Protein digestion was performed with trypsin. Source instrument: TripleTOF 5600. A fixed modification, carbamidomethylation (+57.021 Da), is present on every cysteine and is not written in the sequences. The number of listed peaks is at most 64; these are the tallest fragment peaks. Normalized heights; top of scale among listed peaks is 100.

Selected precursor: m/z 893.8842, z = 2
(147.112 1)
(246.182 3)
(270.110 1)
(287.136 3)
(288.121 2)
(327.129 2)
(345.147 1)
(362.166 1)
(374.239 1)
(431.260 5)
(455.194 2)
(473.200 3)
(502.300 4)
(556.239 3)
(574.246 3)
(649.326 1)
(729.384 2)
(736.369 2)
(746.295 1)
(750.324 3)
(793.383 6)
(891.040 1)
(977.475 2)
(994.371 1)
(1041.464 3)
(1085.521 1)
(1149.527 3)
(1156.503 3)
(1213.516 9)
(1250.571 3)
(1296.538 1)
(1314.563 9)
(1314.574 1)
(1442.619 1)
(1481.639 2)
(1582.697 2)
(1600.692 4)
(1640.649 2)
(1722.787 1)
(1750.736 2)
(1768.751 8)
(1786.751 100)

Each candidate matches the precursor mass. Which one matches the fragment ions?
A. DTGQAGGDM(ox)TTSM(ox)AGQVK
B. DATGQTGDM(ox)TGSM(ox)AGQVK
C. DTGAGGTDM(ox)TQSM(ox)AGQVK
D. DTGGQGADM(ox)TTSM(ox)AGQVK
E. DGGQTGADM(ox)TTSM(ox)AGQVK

Select B (DATGQTGDM(ox)TGSM(ox)AGQVK). Match counts for b and y ions: 10 for A, 22 for B, 10 for C, 8 for D and 8 for E.

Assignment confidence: 99%
Ions assigned:
y1: 147.112
y2: 246.182
b3-H2O: 270.110
TGQ internal: 287.136
b3: 288.121
b4-H2O: 327.129
b4: 345.147
y3: 374.239
y4: 431.260
b5-H2O: 455.194
b5: 473.200
y5: 502.300
b6-H2O: 556.239
b6: 574.246
y6: 649.326
y8-CH4SO: 729.384
y7: 736.369
b8: 746.295
y15(2+): 750.324
y8: 793.383
y10-CH4SO: 977.475
b10: 994.371
y10: 1041.464
y11: 1156.503
y12: 1213.516
y13-CH4SO: 1250.571
y13-H2O: 1296.538
y13: 1314.563
y14: 1442.619
y15-H2O: 1481.639
y16-H2O: 1582.697
y16: 1600.692
b17: 1640.649
parent: 1786.751